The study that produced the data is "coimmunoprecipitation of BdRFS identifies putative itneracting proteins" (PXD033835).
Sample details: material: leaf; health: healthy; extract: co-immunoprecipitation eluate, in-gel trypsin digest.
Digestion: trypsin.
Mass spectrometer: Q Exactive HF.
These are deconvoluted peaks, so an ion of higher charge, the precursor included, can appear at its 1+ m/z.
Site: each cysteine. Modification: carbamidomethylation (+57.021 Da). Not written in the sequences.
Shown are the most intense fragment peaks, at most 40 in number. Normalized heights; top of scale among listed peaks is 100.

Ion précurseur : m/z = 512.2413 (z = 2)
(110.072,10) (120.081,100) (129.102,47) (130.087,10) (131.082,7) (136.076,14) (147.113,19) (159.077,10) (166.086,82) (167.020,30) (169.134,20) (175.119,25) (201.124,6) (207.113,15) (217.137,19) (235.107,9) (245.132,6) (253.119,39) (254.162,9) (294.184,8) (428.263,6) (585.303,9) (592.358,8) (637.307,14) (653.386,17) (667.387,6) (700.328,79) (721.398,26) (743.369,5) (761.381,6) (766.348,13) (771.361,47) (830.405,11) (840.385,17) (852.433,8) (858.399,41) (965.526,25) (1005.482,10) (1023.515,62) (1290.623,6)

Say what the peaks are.
imm. F 120.08
internal-AS-CO 131.08
internal-AS 159.08
y1 166.09
y2-H2O 235.11
y2 253.12
b2 254.16
b5 585.30
b6 700.33
a7 743.37
b7 771.36
a8 830.41
b8-H2O 840.39
b8 858.40

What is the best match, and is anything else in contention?
RPTTEDASF
How sure: 0.99

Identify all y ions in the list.
y1 and y2.

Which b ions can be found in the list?
b2, b5, b6, b7 and b8.